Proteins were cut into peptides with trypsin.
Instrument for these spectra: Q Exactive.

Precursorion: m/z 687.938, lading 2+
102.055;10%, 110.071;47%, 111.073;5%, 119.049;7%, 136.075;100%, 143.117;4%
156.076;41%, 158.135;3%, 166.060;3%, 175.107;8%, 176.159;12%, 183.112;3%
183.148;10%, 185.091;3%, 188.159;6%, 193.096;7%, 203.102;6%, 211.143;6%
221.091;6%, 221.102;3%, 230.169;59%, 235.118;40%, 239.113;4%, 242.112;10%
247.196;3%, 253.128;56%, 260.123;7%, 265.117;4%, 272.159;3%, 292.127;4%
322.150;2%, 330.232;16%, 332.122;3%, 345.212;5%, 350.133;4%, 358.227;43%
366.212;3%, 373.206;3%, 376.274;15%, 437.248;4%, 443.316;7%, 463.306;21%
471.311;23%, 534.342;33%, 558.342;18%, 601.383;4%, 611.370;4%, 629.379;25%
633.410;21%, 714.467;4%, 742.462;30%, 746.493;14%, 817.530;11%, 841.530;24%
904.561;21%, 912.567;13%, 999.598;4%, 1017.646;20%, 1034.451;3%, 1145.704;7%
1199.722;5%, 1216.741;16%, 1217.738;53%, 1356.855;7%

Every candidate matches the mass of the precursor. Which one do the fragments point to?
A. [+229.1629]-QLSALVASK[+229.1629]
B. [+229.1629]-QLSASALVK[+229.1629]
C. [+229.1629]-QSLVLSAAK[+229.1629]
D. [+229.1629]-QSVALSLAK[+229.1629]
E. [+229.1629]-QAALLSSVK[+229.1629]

Candidate A. Ion matches (b and y): 16 for A, 11 for B, 6 for C, 4 for D and 4 for E.

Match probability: 99%
Matched peaks: 230.169 (intact tag); 272.159 (internal LSA); 330.232 (a(1)); 358.227 (b(1)); 376.274 (y(1)); 443.316 (a(2)); 463.306 (y(2)); 471.311 (b(2)); 534.342 (y(3)); 558.342 (b(3)); 601.383 (a(4)); 611.370 (b(4)-H2O); 629.379 (b(4)); 633.410 (y(4)); 714.467 (a(5)); 742.462 (b(5)); 746.493 (y(5)); 817.530 (y(6)); 841.530 (b(6)); 904.561 (y(7)); 912.567 (b(7)); 999.598 (b(8)); 1017.646 (y(8))